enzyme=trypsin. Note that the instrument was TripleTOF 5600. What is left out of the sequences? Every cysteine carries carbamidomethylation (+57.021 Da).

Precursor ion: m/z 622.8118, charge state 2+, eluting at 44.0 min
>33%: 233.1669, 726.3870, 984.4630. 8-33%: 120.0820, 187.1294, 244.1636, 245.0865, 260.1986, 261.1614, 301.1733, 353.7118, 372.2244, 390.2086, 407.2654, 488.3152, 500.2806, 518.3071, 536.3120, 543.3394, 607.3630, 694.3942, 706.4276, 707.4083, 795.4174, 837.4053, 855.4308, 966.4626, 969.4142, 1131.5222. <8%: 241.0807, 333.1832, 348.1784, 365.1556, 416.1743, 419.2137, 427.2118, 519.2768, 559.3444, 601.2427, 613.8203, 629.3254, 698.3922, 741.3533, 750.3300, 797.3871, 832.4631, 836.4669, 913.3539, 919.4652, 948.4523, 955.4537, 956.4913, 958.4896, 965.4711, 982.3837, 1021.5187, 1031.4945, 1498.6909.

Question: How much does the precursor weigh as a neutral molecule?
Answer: Take the m/z, subtract 1.00728, multiply what remains by 2, and you get 1243.609 Da.

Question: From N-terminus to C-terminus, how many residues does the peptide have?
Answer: The peptide is 11 residues long.

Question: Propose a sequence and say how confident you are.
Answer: LFEEPEQAGPK
Conf.: secure, 99%
Competing matches: n/a

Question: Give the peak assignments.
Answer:
* 726.3870 = y7
* 984.4630 = y9
* 233.1669 = a2
* 261.1614 = b2
* 855.4308 = y8
* 372.2244 = y4
* 1131.5222 = y10
* 120.0820 = imm F
* 837.4053 = y8-H2O
* 244.1636 = y2
* 966.4626 = y9-H2O
* 390.2086 = b3
* 500.2806 = y5
* 419.2137 = y8-H2O^2
* 629.3254 = y6